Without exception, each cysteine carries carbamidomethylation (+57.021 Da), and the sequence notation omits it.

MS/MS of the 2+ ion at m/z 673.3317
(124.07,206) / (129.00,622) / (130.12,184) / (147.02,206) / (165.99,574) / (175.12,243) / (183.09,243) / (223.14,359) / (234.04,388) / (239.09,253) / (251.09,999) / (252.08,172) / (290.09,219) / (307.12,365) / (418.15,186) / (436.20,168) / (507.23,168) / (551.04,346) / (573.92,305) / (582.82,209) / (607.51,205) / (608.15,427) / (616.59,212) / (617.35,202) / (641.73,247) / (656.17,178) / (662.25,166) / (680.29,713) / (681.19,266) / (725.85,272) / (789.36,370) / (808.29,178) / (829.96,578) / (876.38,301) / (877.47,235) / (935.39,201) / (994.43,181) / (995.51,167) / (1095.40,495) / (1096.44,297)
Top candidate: LHTGEKPFECK (0.50) / IHTGEKPFECK (0.50)
Observed mass: 1344.649 Da
Assignments for the leading candidate:
129.00,y1-H2O
147.02,y1
223.14,a2
251.09,b2
290.09,y2-NH3
307.12,y2
418.15,y3-H2O
436.20,y3
662.25,y5-H2O
680.29,y5
681.19,y5 isotope
808.29,y6
994.43,y8
1095.40,y9
1096.44,y9 isotope

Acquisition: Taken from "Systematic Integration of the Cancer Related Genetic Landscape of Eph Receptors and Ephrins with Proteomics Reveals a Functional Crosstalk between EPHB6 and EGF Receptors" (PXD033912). The sample under study is from Homo sapiens. Conditions of this sample: strain: HEK293 Flp-In T-REx; material: cells; extract: streptavidin pulldown (BioID). These spectra were measured on Orbitrap Fusion. The fragment scans are low resolution (about ±0.5 m/z).